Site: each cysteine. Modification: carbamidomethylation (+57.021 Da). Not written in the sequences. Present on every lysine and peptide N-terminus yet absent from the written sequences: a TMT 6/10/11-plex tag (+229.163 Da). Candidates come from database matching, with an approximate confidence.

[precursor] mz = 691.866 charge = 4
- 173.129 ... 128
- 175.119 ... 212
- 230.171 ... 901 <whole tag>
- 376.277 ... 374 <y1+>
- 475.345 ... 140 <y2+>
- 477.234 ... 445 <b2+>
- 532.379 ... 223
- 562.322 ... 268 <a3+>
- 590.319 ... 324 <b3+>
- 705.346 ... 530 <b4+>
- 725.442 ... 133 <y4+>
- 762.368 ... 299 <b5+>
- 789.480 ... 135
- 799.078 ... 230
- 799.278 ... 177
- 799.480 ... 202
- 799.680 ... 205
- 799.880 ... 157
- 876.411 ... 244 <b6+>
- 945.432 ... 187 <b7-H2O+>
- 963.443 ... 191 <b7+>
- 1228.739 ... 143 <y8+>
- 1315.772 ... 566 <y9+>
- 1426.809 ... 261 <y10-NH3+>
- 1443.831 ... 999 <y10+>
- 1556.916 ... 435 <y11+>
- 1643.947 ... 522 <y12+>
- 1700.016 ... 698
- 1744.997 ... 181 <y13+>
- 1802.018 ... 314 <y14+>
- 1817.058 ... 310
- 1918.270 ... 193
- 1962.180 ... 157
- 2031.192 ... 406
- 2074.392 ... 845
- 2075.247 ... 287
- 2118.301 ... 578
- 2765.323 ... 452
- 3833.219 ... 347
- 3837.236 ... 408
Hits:
- SCIDGNSGTSIQSLRPHSYVK (secure, 99%)
Modified residues: only the fixed ones; Molecular formula: C112[13C]8H196N32[15N]2O38S; Theoretical neutral mass: 2763.4380 Da; Matched intensity: 54%; Cleavages seen: 15 of 20; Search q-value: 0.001; Source protein: 1-acylglycerol-3-phosphate O-acyltransferase ABHD5 (ABHD5, Q8WTS1); Location: 298-318; Residues whose order the peaks leave open: S1-C2, L14-H17, S18-Y19

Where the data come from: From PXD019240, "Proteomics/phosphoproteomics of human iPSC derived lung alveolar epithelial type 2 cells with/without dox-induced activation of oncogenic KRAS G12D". The biological material was derived from Homo sapiens. Conditions of this sample: strain: iPSC line with NKX2-1 GFP and SFTPC tdTomato reporters; material: iPSC-derived alveolar epithelial type 2 cells; genotype: doxycycline-inducible KRAS G12D in AAVS1; extract: whole proteome; tmt mix: doxycycline vs vehicle. The protease here was trypsin. Acquired on Q Exactive HF-X. Charge deconvolution was applied to those fragments whose charge was readable.